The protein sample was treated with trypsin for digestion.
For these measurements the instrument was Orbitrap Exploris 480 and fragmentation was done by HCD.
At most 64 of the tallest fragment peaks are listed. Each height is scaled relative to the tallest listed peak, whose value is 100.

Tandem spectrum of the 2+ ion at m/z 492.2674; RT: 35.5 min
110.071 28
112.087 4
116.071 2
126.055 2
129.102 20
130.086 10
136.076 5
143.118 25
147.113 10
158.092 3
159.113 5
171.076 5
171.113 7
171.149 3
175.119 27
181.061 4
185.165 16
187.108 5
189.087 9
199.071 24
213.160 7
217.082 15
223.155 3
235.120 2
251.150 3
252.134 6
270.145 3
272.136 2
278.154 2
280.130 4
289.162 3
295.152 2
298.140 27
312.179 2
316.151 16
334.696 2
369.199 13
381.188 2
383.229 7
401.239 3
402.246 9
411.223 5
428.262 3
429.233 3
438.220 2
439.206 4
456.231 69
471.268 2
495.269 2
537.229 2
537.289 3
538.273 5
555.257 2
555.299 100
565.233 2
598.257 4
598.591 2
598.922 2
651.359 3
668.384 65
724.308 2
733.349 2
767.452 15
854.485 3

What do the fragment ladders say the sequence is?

Taking the precursor at m/z 492.2674 with its charge of 2+, we get a neutral mass of 982.520 Da.

y series from the C-terminal end, starting value H2O + H+ (19.018):
y1 175.119: +156.101 = R
y2 312.179: +137.060 = H
y3 369.199: +57.020 = G
y4 456.231: +87.032 = S
y5 555.299: +99.068 = V
y6 668.384: +113.085 = L/I
y7 767.452: +99.068 = V
y8 854.485: +87.033 = S
What remains between the final y ion and the whole peptide (MH+)? 129.04 = E

b series, read from the N-terminus, beginning at a proton (1.007):
b2 217.082: +216.075 = perhaps D + T, or E + S (order unknown)
b3 316.151: +99.069 = V
b4 429.233: +113.082 = L/I

ESVIVSGHR, calculated mass 982.520 Da, is the peptide that was matched. These steps cannot tell L from I.

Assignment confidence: firm
Explained peaks:
imm H: 110.071
imm R-NH3: 112.087
y1-NH3: 158.092
int(SV-CO): 159.113
y1: 175.119
int(VI-CO): 185.165
int(SV): 187.108
a2: 189.087
b2-H2O: 199.071
int(VI): 213.160
b2: 217.082
y5^2: 278.154
y2-NH3: 295.152
b3-H2O: 298.140
y2: 312.179
b3: 316.151
y6^2: 334.696
y3: 369.199
int(VSGH): 381.188
a4: 401.239
b4-H2O: 411.223
b4: 429.233
y4-H2O: 438.220
y4-NH3: 439.206
y4: 456.231
y5-H2O: 537.289
y5-NH3: 538.273
y5: 555.299
y6-NH3: 651.359
y6: 668.384
y7: 767.452
y8: 854.485